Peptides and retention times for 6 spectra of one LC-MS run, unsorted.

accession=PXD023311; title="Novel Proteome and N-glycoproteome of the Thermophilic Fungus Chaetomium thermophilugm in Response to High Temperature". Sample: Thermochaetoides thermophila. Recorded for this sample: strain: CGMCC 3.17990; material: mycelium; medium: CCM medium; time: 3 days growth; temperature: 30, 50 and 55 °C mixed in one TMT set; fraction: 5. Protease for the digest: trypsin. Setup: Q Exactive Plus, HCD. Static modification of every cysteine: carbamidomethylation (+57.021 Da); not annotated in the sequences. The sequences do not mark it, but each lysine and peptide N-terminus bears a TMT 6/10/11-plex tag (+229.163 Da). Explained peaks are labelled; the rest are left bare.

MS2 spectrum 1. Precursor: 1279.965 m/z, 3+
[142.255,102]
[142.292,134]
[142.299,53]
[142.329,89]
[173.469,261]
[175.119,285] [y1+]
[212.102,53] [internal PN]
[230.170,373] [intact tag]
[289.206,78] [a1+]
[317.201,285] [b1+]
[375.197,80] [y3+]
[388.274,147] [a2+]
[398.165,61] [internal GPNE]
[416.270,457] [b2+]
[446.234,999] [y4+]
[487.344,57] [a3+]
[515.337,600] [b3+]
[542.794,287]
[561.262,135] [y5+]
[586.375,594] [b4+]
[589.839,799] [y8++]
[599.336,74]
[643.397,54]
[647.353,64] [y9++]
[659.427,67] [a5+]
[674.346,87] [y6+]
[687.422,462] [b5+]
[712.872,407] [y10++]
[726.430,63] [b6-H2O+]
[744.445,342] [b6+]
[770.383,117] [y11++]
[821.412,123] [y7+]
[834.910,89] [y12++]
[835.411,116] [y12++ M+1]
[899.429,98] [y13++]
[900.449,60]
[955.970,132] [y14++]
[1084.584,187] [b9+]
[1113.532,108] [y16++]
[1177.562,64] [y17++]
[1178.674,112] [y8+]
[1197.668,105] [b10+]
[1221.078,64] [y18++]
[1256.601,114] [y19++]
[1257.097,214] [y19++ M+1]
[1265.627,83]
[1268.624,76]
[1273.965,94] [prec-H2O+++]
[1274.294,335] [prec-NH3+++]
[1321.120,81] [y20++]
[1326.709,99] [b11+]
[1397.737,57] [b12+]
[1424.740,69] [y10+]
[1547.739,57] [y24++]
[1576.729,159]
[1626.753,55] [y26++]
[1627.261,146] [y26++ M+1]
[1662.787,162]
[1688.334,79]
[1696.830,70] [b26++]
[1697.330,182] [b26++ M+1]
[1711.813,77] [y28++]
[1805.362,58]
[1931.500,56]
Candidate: SVVATGPNELEASQWELEEDMDKFLDAAER
Conf.: firm
RT: 35.8 min

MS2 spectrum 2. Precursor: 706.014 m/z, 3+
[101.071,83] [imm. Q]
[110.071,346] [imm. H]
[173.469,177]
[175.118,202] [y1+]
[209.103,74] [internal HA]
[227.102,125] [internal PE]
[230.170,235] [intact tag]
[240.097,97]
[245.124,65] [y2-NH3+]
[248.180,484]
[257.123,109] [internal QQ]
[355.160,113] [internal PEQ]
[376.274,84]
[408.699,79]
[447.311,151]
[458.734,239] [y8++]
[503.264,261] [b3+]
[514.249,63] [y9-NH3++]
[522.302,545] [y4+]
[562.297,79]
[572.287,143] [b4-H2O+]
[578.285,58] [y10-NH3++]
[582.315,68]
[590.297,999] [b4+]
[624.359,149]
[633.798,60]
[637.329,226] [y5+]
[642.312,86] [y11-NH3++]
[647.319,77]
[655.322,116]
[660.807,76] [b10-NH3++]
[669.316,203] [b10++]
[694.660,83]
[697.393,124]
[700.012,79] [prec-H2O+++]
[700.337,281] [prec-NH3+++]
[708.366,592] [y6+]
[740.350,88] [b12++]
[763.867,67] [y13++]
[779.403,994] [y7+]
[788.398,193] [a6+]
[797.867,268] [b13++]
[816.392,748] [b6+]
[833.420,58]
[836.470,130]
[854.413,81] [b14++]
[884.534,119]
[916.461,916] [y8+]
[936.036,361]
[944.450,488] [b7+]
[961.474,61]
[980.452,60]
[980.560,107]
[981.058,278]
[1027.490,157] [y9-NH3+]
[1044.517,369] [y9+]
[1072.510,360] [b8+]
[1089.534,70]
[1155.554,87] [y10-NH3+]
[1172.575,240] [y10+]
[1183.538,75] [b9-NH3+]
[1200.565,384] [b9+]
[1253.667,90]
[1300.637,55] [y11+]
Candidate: SGESPEQQQHAADLFSR
Conf.: firm
RT: 14.7 min

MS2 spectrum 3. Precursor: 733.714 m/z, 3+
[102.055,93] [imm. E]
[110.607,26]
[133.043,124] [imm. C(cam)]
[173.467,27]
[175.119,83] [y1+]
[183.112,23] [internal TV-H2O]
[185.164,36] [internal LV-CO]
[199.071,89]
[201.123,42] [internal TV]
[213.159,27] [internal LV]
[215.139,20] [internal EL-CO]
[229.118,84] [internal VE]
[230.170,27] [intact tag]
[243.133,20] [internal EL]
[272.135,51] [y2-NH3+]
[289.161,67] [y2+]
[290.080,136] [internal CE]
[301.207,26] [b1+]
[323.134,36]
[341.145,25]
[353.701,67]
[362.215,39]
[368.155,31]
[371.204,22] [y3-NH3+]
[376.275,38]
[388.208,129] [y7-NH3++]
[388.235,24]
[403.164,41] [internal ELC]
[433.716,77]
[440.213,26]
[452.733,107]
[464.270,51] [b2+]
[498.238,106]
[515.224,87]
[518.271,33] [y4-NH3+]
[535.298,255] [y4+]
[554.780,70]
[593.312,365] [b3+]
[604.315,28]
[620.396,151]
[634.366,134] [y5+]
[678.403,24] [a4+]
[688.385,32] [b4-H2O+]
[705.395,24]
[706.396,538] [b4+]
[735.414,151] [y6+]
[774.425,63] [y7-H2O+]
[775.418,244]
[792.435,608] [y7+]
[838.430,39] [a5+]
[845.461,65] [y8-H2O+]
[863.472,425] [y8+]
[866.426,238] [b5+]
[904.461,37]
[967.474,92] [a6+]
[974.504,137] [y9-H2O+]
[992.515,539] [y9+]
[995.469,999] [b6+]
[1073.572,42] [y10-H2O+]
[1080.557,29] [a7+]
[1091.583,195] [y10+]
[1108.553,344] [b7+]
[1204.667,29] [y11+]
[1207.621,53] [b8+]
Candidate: AYELCELVEAGTVFVNR
Conf.: firm
RT: 35.1 min

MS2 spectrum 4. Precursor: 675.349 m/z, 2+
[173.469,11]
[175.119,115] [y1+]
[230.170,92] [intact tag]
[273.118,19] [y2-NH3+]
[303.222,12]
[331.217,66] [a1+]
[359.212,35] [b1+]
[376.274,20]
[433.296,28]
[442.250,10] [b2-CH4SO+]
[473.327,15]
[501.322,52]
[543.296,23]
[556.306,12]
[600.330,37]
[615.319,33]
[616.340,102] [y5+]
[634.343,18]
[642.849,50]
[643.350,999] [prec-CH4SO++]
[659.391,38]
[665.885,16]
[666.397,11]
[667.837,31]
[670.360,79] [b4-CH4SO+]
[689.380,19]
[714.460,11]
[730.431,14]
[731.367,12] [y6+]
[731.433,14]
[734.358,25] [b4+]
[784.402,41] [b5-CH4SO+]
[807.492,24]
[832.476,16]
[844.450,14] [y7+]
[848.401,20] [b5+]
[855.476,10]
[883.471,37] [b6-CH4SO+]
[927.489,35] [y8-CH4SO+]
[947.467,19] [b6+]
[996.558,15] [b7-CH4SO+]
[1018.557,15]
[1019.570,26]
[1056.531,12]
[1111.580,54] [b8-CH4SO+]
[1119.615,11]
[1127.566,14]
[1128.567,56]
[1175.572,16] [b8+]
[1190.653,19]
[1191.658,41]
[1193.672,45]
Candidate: EM[Oxidation]IDNVIDR
Conf.: firm
RT: 17.5 min

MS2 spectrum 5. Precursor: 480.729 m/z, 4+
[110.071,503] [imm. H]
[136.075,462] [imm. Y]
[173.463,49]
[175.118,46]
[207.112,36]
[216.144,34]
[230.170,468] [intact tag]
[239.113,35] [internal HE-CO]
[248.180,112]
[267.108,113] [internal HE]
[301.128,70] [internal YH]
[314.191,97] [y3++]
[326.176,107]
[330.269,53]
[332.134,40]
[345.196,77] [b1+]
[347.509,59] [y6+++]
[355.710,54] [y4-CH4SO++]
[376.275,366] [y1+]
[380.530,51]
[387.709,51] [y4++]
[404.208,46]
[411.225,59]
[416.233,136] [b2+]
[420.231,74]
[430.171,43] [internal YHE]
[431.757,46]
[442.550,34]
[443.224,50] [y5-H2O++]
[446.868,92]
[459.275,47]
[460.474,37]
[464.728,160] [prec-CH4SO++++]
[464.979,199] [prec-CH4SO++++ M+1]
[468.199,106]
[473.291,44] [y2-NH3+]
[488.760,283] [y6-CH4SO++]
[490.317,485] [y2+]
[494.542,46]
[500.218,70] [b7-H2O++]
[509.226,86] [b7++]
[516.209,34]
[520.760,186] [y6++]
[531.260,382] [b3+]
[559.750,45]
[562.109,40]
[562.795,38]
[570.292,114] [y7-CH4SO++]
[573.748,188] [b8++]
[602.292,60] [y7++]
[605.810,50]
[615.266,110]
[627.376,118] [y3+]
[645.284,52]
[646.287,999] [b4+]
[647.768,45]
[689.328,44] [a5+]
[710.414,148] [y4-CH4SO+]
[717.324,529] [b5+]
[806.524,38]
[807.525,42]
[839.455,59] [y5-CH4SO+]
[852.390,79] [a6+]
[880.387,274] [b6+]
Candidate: DADDAYHEM[Oxidation]HNK
Conf.: firm
RT: 7.6 min

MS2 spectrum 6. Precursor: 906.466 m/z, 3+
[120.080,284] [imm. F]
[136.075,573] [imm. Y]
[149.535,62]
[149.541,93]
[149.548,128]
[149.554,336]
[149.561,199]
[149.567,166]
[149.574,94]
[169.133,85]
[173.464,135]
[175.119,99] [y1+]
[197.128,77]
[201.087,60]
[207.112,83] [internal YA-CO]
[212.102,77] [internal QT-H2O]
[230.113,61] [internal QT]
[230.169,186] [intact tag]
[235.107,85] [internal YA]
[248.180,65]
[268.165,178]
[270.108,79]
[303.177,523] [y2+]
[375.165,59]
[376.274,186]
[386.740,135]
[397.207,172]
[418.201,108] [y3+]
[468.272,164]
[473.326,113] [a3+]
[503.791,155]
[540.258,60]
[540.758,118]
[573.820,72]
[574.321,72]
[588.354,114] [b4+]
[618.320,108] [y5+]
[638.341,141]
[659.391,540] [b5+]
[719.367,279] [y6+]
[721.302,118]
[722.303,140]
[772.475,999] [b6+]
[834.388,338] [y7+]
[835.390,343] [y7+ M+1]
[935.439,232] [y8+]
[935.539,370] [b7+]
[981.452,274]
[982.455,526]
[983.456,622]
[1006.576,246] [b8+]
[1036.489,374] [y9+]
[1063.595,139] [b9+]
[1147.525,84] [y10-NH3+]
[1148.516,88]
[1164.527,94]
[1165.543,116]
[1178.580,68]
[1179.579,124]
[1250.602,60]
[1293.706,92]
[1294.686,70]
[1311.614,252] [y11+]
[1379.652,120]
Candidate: ASLSAIYAGTELFQTTDTSLDQR
Conf.: firm
RT: 33.2 min